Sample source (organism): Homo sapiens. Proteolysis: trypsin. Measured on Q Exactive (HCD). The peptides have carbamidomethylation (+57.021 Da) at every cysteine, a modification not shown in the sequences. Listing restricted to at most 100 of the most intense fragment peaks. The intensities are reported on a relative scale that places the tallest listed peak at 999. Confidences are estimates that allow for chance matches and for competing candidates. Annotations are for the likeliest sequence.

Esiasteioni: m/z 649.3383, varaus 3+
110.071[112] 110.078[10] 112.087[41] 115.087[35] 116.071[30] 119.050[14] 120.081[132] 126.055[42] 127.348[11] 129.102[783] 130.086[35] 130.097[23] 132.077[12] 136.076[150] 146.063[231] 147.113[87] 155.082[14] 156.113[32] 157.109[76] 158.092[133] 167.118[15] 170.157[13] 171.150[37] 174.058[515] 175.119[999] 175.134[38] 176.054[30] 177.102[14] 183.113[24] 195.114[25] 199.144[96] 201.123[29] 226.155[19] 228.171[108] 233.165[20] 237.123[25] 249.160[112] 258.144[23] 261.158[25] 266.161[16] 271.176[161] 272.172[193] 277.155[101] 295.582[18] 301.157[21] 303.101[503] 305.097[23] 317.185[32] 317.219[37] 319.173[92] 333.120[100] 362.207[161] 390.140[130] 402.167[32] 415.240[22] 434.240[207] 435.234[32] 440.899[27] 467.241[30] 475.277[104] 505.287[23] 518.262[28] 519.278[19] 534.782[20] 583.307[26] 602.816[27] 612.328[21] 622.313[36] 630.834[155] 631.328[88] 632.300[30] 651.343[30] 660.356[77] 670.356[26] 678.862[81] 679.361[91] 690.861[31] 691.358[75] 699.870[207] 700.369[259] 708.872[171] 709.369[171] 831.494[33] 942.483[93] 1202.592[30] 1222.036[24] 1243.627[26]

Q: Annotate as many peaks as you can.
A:
y1: 175.12
y4: 475.28
y9++: 534.78
y12++: 660.36
y13++: 708.87
b1: 174.06
b2: 303.10
b3: 402.17
b12++: 678.86
y1-H2O: 157.11
y1-NH3: 158.09
y11-H2O++: 602.82
y12-H2O++: 651.34
y13-H2O++: 699.87
y13-NH3++: 700.37
b12-NH3++: 670.36
a1: 146.06
internal PG: 155.08
internal PP-CO: 167.12
internal PP: 195.11
internal KP: 226.16
internal VK: 228.17
internal PPPGR: 505.29
immonium R-NH3: 112.09
b12++ M+1: 679.36
y13++ M+1: 709.37

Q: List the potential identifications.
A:
1. (ac)-MEVKPPPGRPQPDSGRR	99%

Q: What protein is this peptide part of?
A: Heterogeneous nuclear ribonucleoprotein A3 (HNRNPA3, P51991), residues 1 to 17.

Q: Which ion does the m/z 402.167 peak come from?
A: The ion b3 accounts for m/z 402.167: the first 3 residues (MEV), charge 1+.

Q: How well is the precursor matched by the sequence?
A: The error is -1.1 ppm relative to the theoretical m/z of 649.3390.

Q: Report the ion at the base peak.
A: For m/z 175.119, the assignment is y1: the last residue (R), charge 1+.